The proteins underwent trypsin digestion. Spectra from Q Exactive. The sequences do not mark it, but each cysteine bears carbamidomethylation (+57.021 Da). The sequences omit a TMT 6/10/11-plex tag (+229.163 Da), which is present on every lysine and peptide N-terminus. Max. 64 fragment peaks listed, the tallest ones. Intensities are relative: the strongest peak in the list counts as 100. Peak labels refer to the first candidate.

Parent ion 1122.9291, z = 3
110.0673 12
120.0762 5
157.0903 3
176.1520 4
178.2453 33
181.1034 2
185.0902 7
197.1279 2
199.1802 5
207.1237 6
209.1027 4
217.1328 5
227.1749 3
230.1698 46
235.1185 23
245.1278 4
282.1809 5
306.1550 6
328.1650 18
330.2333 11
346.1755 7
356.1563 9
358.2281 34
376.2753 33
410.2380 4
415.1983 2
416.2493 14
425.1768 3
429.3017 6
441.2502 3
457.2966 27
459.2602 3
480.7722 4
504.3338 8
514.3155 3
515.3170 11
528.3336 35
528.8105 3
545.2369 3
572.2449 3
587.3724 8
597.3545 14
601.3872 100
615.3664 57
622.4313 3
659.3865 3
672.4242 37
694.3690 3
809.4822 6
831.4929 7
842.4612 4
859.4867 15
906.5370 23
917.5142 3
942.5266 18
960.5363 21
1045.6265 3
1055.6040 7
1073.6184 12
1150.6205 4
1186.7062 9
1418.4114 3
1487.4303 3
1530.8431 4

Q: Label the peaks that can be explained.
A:
y1 +K 376.28
y2 +Q 504.33
y3 +P 601.39
y4 +A 672.42
y5 +H 809.48
y6 +P 906.54
b1 +Q 358.23
b2 +V 457.30
b3 +A 528.33
b4 +S 615.37
b6 +PF 859.49
b7 +T 960.54
b8 +L 1073.62
b9 +I 1186.71
b4-H2O 597.35
b6-NH3 842.46
b7-H2O 942.53
b8-H2O 1055.60
a1 330.23
a2 429.30
a4 587.37
a6 831.49
a8 1045.63
int. SP 185.09
int. LI-CO 199.18
int. PH-CO 207.12
int. HA 209.10
int. PF-CO 217.13
int. LI 227.17
int. PH 235.12
int. PF 245.13
int. PHA 306.16
int. PFT-H2O 328.17
int. PFT 346.18
int. PSGN 356.16
int. PFTL 459.26
intact tag 230.17

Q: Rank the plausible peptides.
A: QVASPFTLIIDDPSGNSFVENPHAPQK (99%)

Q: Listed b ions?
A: b1, b2, b3, b4, b6, b7, b8 and b9.

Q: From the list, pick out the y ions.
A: y1, y2, y3, y4, y5 and y6.